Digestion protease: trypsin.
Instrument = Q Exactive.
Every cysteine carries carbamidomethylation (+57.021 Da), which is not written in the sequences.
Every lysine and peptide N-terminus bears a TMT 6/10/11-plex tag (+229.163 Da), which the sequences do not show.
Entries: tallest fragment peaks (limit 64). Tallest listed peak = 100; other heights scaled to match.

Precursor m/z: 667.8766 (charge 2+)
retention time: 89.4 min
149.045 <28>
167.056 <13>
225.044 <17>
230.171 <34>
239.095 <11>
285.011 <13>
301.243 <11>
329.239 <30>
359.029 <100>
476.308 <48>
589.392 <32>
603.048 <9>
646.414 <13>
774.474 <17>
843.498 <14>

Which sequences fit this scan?
VFLGQSIDNL
Est. probability: 0.99

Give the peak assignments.
476.308 [b(2)], 230.171 [intact tag], 589.392 [b(3)], 329.239 [b(1)], 774.474 [b(5)], 843.498 [b(6)-H2O], 646.414 [b(4)], 301.243 [a(1)]

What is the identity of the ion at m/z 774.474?
The ion b(5) gives the peak at m/z 774.474; it corresponds to the first 5 residues (VFLGQ), charge 1+.

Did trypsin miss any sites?
Count: 0.

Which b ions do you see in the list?
b1, b2, b3, b4 and b5.

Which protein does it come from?
Apolipoprotein A-Ib (apoa1b, A0A0R4IKF0), residues 64 to 73.